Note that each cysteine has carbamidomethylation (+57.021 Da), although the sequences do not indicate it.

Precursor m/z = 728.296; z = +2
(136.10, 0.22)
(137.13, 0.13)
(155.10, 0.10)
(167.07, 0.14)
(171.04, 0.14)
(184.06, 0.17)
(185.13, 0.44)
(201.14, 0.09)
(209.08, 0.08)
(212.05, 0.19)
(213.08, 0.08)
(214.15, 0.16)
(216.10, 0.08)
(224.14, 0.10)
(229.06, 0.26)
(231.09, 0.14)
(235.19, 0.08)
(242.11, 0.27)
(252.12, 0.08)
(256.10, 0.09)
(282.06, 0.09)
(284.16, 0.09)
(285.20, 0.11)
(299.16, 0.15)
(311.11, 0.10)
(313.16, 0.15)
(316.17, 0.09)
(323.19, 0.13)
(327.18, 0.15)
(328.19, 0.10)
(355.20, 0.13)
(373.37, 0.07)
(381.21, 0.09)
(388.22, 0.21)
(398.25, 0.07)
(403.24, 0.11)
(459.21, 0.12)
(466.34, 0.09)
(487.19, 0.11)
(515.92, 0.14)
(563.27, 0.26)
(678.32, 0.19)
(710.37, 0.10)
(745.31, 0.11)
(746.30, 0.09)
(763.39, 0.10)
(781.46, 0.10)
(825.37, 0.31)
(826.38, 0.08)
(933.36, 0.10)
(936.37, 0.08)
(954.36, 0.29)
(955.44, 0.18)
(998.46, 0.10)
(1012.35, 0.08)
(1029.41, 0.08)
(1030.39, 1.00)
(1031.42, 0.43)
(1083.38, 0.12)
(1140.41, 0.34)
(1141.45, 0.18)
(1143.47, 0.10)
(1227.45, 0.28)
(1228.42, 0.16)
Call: NNSGEEFDCAFR[Label:13C(6)15N(4)]
Match probability: 99%
Mods: a heavy SILAC label on R12; Calculated monoisotopic mass: 1454.5760 Da; Share of listed intensity explained: 40%; Protein match: RNA cytosine C(5)-methyltransferase NSUN2 (NSUN2, Q08J23); Taxon: Homo sapiens; Observed mass: 1454.577 Da
Explained peaks:
185.13 → y1
403.24 → y3
563.27 → y4
678.32 → y5
825.37 → y6
954.36 → y7
1083.38 → y8
1140.41 → y9
1227.45 → y10
229.06 → b2
316.17 → b3
167.07 → y1-H2O
936.37 → y7-H2O
212.05 → b2-NH3
299.16 → b3-NH3
355.20 → b4-H2O
201.14 → a2
826.38 → y6 iso1
955.44 → y7 iso1
1141.45 → y9 iso1
1228.42 → y10 iso1

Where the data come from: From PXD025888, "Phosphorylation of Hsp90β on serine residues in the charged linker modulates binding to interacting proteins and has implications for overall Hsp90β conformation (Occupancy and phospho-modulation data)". Material from Homo sapiens was analysed. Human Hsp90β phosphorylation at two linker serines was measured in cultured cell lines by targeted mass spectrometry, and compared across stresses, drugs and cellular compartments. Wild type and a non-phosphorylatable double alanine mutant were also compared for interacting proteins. For these measurements the instrument was Orbitrap Fusion. Expect fragment mass errors of up to 0.5 m/z.